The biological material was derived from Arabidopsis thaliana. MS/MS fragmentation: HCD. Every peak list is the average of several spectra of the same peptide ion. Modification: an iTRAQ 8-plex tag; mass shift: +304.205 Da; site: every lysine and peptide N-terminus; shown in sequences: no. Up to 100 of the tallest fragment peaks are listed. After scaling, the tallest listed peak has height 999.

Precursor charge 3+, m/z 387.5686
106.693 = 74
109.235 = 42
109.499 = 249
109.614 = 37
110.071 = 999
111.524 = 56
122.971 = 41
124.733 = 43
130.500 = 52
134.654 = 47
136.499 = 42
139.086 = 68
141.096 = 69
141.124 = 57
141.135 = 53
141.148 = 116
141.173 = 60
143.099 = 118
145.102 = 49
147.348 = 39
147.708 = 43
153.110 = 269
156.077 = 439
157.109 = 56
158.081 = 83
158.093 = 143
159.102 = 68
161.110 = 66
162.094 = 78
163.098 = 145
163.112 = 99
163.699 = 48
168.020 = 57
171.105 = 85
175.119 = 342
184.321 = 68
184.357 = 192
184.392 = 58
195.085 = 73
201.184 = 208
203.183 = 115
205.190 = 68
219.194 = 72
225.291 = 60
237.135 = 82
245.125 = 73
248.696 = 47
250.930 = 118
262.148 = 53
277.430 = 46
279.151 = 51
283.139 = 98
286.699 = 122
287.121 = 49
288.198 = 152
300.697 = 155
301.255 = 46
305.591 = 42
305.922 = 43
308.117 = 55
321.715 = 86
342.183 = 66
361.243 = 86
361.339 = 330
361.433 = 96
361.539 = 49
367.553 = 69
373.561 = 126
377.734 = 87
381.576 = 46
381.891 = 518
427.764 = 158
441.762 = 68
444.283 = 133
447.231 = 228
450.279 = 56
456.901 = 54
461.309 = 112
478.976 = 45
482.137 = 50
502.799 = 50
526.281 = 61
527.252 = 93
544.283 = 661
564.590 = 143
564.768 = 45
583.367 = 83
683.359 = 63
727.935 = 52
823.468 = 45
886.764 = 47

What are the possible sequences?
RRPGQSR (99%)

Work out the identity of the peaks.
157.109 y1-H2O+
158.093 y1-NH3+
175.119 y1+
245.125 y2-NH3+
262.148 y2+
283.139 internal PGQ
300.697 b2-NH3++
342.183 y6-NH3++
377.734 b4-NH3++
381.891 prec-NH3+++
441.762 b5-NH3++
447.231 y4+
450.279 b5++
461.309 b1+
526.281 y5-H2O+
527.252 y5-NH3+
544.283 y5+
683.359 y6-NH3+

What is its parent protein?
Chorismate synthase, chloroplastic (EMB1144, P57720), residues 97 to 103.

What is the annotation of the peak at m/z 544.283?
You are looking at y5+ at m/z 544.283, which corresponds to the last 5 residues (PGQSR), charge 1+.

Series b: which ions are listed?
b1 and b5.

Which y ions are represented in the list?
y1, y2, y4 and y5.